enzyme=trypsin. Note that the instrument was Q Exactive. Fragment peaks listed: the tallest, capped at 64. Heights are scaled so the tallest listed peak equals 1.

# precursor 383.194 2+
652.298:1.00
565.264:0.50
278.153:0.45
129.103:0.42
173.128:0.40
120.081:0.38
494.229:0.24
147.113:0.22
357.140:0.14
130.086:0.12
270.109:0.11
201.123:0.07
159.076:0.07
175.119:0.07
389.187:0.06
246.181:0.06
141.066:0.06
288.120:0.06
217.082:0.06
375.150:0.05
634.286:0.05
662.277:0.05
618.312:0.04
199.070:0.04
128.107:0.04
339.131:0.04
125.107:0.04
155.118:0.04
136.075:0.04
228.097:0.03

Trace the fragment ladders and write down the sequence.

Precursor m/z = 383.194, charge = 2+, neutral mass = 764.373 Da.

y ladder, starting at 19.018 for water plus a proton, read from the C-terminus:
y1 147.113: +128.095 = K
y2 278.153: +131.040 = M
y4 494.229: +216.076 = a gap that could be D + T, or E + S
y5 565.264: +71.035 = A
y6 652.298: +87.034 = S
Remainder from the last y ion to MH+: 113.08 = L/I

That gives LSA[216.076]MK; these steps do not settle the rest. L = Leu or Ile.

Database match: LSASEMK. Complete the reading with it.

- SE: calculated 216.075, observed 216.076
The peptide's calculated mass is 764.374 Da.

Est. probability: 99%
Peaks accounted for:
129.103 → y1-H2O
130.086 → y1-NH3
141.066 → int(SA-H2O)
147.113 → y1
159.076 → int(SA)
173.128 → a2
199.070 → int(SE-H2O)
201.123 → b2
217.082 → int(SE)
270.109 → int(ASE-H2O)
278.153 → y2
288.120 → int(ASE)
375.150 → int(SASE)
389.187 → y3-H2O
494.229 → y4
565.264 → y5
634.286 → y6-H2O
652.298 → y6